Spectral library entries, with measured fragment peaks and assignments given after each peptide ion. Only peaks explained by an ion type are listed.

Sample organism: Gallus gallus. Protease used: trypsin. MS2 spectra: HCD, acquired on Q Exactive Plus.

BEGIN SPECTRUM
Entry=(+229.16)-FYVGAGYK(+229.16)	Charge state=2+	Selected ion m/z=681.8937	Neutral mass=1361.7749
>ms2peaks
136.075 = 7 "imm Y"
230.169 = 100 "tag ion"
349.243 = 17 "a1"
376.275 = 49 "y1"
377.238 = 28 "b1"
512.303 = 6 "a2"
540.300 = 21 "b2"
596.357 = 13 "y3"
639.369 = 11 "b3"
667.389 = 6 "y4"
696.389 = 8 "b4"
724.416 = 26 "y5"
767.424 = 11 "b5"
823.492 = 18 "y6"
824.452 = 9 "b6"
986.549 = 16 "y7"
987.520 = 5 "b7"
END SPECTRUM
Certainty: 0.99

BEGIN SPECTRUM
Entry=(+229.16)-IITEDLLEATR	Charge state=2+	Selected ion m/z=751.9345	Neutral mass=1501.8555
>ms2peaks
102.055 = 4 "imm E"
158.092 = 11 "y1-NH3"
173.092 = 4 "int AT"
175.119 = 46 "y1"
230.170 = 100 "tag ion"
243.134 = 4 "int LE"
259.139 = 15 "y2-NH3"
276.167 = 4 "y2"
315.259 = 40 "a1"
330.177 = 6 "y3-NH3"
343.254 = 59 "b1"
346.124 = 6 "int TED"
347.203 = 33 "y3"
428.343 = 6 "a2"
456.340 = 25 "b2"
476.243 = 3 "y4"
557.388 = 11 "b3"
589.330 = 4 "y5"
685.387 = 5 "y6-NH3"
686.428 = 9 "b4"
702.415 = 58 "y6"
742.927 = 11 "prec-H2O 2+"
801.454 = 65 "b5"
817.438 = 13 "y7"
914.541 = 47 "b6"
946.481 = 9 "y8"
1027.618 = 21 "b7"
1047.534 = 36 "y9"
1156.665 = 23 "b8"
1160.615 = 51 "y10"
1227.698 = 8 "b9"
END SPECTRUM
Certainty: 0.99

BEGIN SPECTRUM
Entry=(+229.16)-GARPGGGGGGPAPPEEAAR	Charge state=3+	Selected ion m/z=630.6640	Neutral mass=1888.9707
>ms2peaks
112.087 = 6 "imm R-NH3"
155.081 = 4 "int PG"
158.092 = 8 "y1-NH3"
169.098 = 3 "int PA"
175.119 = 44 "y1"
195.114 = 5 "int PP"
212.104 = 4 "int PGG"
226.119 = 3 "int GPA"
227.102 = 3 "int PE"
229.128 = 7 "y2-NH3"
230.171 = 11 "tag ion"
257.668 = 6 "b3 2+"
317.192 = 20 "y3"
324.156 = 11 "int PPE"
336.669 = 9 "y6 2+"
356.146 = 5 "int PEE"
383.216 = 6 "b7-NH3 2+"
385.196 = 47 "y7 2+"
411.725 = 6 "b8-NH3 2+"
440.237 = 6 "b9-NH3 2+"
446.235 = 14 "y4"
448.747 = 4 "b9 2+"
453.198 = 14 "int PPEE"
468.746 = 7 "b10-NH3 2+"
477.260 = 40 "b10 2+"
497.306 = 7 "b3-NH3"
525.786 = 22 "b11 2+"
561.304 = 100 "b12 2+"
609.830 = 12 "b13 2+"
624.659 = 8 "prec-H2O 3+"
672.330 = 30 "y6"
722.879 = 21 "b15 2+"
752.356 = 11 "y7-NH3"
769.383 = 63 "y7"
787.398 = 19 "b16 2+"
822.914 = 15 "b17 2+"
840.430 = 6 "y8"
879.470 = 7 "b9-NH3"
936.482 = 22 "b10-NH3"
953.510 = 15 "b10"
1093.606 = 20 "a12"
1104.565 = 6 "b12-NH3"
1121.595 = 26 "b12"
END SPECTRUM
Certainty: 0.99

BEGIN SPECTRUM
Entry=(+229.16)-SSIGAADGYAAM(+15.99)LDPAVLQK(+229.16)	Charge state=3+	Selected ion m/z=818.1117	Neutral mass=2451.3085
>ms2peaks
136.076 = 100 "imm Y"
169.097 = 26 "int PA"
213.086 = 10 "int DP"
219.079 = 14 "int AM(+15.99)"
230.169 = 97 "tag ion"
268.164 = 20 "int PAV"
317.202 = 8 "b1"
376.152 = 17 "int M(+15.99)LD"
376.274 = 84 "y1"
442.790 = 13 "y6 2+"
447.191 = 10 "int AM(+15.99)LD"
504.332 = 33 "y2"
517.323 = 10 "b3"
617.417 = 65 "y3"
645.371 = 31 "b5"
716.403 = 20 "b6"
787.527 = 13 "y5"
831.447 = 13 "b7"
884.572 = 71 "y6"
888.456 = 59 "b8"
999.595 = 17 "y7"
1023.530 = 14 "a9"
1051.520 = 29 "b9"
1112.664 = 10 "y8"
1122.544 = 22 "b10"
1193.595 = 14 "b11"
END SPECTRUM
Certainty: 0.99